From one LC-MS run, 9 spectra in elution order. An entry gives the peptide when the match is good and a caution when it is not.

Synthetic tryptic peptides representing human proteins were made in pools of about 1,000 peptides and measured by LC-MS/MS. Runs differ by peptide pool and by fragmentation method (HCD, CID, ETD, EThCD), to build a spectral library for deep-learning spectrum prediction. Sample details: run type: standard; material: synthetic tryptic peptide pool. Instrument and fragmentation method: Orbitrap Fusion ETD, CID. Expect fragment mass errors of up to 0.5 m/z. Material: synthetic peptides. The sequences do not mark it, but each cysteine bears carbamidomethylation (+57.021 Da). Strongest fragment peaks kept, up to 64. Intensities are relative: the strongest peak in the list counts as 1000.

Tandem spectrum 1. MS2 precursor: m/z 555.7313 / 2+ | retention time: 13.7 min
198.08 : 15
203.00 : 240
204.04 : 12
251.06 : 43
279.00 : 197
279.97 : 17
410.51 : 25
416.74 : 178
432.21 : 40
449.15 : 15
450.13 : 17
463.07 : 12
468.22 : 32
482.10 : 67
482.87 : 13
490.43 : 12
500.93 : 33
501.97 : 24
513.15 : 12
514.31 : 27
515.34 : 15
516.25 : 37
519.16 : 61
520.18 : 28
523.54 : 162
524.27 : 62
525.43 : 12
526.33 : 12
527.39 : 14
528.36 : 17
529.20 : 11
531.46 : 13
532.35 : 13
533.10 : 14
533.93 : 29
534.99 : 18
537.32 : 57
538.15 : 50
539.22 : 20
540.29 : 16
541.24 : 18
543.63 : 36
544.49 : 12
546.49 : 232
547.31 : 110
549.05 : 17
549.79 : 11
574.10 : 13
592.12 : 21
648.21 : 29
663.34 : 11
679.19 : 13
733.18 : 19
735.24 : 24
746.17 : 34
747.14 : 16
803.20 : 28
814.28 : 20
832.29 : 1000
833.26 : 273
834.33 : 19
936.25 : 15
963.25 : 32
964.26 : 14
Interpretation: M(ox)MPSESGAER [80%]; else MM(ox)PSESGAER [20%]
Fragment annotation (best match):
- 432.21: y4
- 519.16: y5
- 648.21: y6
- 735.24: y7
- 832.29: y8
- 416.74: y8^2+
- 963.25: y9
- 482.10: y9^2+
- 279.00: b2
- 592.12: b5
- 251.06: a2
- 546.49: precursor-18^2+
- 520.18: y5 isotope
- 833.26: y8 isotope
- 964.26: y9 isotope

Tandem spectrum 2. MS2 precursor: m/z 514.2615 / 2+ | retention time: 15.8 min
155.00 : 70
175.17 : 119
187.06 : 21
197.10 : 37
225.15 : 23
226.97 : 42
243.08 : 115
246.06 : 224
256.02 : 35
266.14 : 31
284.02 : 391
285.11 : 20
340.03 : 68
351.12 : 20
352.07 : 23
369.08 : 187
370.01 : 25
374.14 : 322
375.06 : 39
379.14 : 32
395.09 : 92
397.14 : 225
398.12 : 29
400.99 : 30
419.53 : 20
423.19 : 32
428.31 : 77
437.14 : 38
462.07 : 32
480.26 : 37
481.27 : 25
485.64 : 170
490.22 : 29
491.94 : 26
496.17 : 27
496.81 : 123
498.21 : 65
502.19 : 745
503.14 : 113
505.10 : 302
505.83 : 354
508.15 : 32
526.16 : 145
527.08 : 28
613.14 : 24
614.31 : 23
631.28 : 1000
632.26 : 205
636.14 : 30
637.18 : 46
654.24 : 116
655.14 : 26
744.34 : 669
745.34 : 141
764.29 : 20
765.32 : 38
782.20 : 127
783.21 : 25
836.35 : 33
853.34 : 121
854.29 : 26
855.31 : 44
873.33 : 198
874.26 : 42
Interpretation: (pyro)-QTALQQEAR [90%]
Fragment annotation:
- 175.17: y1
- 246.06: y2
- 631.28: y5
- 744.34: y6
- 284.02: b3
- 397.14: b4
- 782.20: b7
- 853.34: b8
- 243.08: y4-18^2+
- 266.14: b3-18
- 379.14: b4-18
- 508.15: b5-17
- 636.14: b6-17
- 764.29: b7-18
- 765.32: b7-17
- 836.35: b8-17
- 256.02: a3
- 505.10: precursor-18^2+
- 398.12: b4 isotope
- 632.26: y5 isotope
- 745.34: y6 isotope
- 783.21: b7 isotope
- 854.29: b8 isotope

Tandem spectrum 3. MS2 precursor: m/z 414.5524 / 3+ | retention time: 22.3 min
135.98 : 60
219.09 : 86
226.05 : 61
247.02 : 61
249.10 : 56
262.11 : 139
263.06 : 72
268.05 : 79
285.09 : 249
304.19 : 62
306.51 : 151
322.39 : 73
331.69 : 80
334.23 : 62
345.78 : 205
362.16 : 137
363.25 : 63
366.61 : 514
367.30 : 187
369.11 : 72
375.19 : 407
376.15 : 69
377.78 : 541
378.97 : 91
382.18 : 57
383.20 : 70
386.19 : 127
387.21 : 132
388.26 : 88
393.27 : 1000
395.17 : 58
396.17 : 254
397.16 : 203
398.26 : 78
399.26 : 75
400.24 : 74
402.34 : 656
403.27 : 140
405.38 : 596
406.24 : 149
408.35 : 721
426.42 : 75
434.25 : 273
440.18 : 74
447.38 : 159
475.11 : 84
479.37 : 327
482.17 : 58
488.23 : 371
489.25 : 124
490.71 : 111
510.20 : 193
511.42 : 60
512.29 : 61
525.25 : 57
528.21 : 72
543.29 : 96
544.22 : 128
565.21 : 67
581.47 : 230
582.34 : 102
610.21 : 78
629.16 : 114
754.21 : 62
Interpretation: FHPQPM(ox)IISR [99%]
Fragment annotation:
- 262.11: y2
- 375.19: y3
- 488.23: y4
- 366.61: y6^2+
- 479.37: y8^2+
- 285.09: b2
- 382.18: b3
- 510.20: b4
- 304.19: b5^2+
- 754.21: b6
- 377.78: b6^2+
- 434.25: b7^2+
- 490.71: b8^2+
- 376.15: y3 isotope
- 489.25: y4 isotope

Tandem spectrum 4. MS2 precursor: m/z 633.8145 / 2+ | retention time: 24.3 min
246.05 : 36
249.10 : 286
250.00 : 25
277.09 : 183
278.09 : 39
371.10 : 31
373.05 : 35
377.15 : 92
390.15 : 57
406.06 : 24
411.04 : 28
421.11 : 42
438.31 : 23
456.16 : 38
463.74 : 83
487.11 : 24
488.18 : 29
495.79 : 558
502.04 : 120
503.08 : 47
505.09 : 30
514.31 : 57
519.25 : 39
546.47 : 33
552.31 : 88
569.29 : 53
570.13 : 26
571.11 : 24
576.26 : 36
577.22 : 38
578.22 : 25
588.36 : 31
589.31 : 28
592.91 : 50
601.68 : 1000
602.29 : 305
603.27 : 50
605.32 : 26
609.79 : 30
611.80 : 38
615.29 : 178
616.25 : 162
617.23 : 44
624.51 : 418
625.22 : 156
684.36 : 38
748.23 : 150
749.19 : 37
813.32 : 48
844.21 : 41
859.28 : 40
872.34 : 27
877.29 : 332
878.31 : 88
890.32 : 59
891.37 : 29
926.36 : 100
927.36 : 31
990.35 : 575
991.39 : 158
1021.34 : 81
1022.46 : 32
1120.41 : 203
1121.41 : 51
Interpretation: YIIEM(ox)SHMVK [99%]
Fragment annotation:
- 246.05: y2
- 377.15: y3
- 514.31: y4
- 748.23: y6
- 877.29: y7
- 990.35: y8
- 495.79: y8^2+
- 552.31: y9^2+
- 277.09: b2
- 390.15: b3
- 519.25: b4
- 890.32: b7
- 1021.34: b8
- 1120.41: b9
- 859.28: y7-18
- 872.34: b7-18
- 249.10: a2
- 624.51: precursor-18^2+
- 749.19: y6 isotope
- 878.31: y7 isotope
- 891.37: b7 isotope
- 991.39: y8 isotope
- 1022.46: b8 isotope
- 1121.41: b9 isotope

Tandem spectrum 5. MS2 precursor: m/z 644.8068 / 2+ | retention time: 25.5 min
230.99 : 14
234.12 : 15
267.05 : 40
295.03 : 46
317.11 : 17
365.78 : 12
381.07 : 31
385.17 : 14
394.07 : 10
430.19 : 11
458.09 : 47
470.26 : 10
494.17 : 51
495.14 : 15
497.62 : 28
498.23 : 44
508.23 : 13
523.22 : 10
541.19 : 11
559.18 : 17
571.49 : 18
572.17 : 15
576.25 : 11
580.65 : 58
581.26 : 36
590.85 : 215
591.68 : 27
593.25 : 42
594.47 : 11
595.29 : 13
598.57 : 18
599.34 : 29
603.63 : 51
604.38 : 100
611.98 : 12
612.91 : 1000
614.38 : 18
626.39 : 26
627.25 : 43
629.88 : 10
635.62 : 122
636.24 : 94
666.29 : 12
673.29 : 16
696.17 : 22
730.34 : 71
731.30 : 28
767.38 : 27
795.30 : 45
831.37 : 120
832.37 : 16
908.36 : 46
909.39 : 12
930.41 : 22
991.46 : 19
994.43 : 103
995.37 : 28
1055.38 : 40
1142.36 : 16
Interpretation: M(ox)FYTHVLM(ox)SK [99%]
Fragment annotation:
- 234.12: y2
- 381.07: y3
- 494.17: y4
- 593.25: y5
- 730.34: y6
- 831.37: y7
- 994.43: y8
- 497.62: y8^2+
- 295.03: b2
- 458.09: b3
- 696.17: b5
- 795.30: b6
- 908.36: b7
- 1055.38: b8
- 267.05: a2
- 767.38: a6
- 635.62: precursor-18^2+
- 495.14: y4 isotope
- 731.30: y6 isotope
- 832.37: y7 isotope
- 909.39: b7 isotope
- 995.37: y8 isotope

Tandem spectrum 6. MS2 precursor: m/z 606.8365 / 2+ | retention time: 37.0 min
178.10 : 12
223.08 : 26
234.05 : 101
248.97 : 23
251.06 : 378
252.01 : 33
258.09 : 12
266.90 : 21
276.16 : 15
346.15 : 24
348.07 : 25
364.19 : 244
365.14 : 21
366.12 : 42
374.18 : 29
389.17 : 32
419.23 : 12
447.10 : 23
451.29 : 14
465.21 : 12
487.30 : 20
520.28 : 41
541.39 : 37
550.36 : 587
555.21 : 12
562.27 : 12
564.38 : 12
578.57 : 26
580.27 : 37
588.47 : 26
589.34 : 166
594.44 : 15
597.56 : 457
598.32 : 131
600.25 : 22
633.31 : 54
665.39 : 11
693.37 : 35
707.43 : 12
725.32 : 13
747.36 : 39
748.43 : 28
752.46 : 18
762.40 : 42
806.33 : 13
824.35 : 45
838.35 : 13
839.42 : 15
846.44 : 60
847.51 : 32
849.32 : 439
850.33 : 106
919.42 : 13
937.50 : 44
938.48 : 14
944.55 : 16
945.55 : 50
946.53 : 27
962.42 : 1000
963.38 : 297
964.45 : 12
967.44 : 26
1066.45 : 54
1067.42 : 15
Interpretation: IHLSELMLEK [99%]
Fragment annotation:
- 389.17: y3
- 520.28: y4
- 633.31: y5
- 762.40: y6
- 849.32: y7
- 962.42: y8
- 550.36: y9^2+
- 251.06: b2
- 364.19: b3
- 580.27: b5
- 693.37: b6
- 824.35: b7
- 937.50: b8
- 1066.45: b9
- 945.55: y8-17
- 234.05: b2-17
- 346.15: b3-18
- 223.08: a2
- 597.56: precursor-18^2+
- 365.14: b3 isotope
- 850.33: y7 isotope
- 938.48: b8 isotope
- 946.53: y8-17 isotope
- 963.38: y8 isotope
- 1067.42: b9 isotope

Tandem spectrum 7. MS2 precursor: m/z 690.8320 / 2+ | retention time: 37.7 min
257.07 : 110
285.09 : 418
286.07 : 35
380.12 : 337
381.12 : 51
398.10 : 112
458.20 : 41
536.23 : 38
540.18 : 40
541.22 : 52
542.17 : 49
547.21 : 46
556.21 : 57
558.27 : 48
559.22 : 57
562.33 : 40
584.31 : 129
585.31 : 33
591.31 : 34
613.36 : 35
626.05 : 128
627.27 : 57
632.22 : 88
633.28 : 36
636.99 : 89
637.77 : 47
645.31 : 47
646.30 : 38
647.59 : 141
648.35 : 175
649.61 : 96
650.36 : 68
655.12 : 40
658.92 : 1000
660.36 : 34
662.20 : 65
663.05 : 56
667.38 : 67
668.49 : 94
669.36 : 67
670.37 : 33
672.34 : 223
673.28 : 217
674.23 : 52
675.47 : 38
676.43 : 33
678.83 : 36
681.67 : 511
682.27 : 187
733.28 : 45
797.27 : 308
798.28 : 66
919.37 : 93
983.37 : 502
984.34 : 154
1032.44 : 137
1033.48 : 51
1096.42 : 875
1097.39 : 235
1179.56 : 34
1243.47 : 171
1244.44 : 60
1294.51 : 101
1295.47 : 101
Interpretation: HFLWTCLM(ox)TR [99%]
Fragment annotation:
- 536.23: y4
- 797.27: y6
- 983.37: y7
- 1096.42: y8
- 1243.47: y9
- 285.09: b2
- 398.10: b3
- 584.31: b4
- 380.12: b3-18
- 667.38: b5-18
- 257.07: a2
- 556.21: a4
- 681.67: precursor-18^2+
- 585.31: b4 isotope
- 798.28: y6 isotope
- 984.34: y7 isotope
- 1097.39: y8 isotope
- 1244.44: y9 isotope

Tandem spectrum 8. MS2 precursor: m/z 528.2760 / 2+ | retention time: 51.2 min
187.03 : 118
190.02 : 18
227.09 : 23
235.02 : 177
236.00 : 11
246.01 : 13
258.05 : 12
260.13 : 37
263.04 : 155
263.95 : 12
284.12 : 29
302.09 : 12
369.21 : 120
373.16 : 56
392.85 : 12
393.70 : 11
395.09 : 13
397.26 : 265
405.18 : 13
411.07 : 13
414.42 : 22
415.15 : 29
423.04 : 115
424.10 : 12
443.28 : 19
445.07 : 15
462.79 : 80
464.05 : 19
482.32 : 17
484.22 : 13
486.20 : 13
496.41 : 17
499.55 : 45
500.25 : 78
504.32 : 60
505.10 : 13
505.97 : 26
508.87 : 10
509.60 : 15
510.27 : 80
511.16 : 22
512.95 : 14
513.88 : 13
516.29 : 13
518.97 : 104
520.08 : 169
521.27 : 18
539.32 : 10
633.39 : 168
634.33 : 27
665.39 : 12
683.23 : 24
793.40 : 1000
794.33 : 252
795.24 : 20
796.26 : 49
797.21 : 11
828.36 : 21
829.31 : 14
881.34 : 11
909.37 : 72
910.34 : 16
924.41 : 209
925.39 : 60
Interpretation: unassigned

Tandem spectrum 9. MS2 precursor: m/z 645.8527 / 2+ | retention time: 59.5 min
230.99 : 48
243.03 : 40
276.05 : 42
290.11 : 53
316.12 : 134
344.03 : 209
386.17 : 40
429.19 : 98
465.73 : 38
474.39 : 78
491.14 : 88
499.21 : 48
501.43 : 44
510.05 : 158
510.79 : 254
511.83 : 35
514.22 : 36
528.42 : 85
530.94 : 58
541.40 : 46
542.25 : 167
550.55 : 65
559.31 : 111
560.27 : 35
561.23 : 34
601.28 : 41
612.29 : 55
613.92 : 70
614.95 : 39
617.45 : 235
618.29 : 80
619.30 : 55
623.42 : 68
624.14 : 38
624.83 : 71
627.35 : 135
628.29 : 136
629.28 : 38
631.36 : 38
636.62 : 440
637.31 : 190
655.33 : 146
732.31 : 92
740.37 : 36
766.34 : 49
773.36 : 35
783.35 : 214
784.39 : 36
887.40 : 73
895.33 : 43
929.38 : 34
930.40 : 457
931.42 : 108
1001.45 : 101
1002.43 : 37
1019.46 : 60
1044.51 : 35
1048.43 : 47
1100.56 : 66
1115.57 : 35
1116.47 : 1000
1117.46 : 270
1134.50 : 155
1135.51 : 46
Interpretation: (ac)-MGIFQLLRDR [99%]
Fragment annotation:
- 290.11: y2
- 230.99: b2
- 344.03: b3
- 491.14: b4
- 732.31: b6
- 1001.45: b8
- 1116.47: b9
- 429.19: y3-17
- 542.25: y4-17
- 655.33: y5-17
- 783.35: y6-17
- 929.38: y7-18
- 930.40: y7-17
- 1100.56: y9-17
- 601.28: b5-18
- 316.12: a3
- 559.31: y4 or y9^2+
- 636.62: precursor-18^2+
- 784.39: y6-17 isotope
- 931.42: y7-17 isotope
- 1002.43: b8 isotope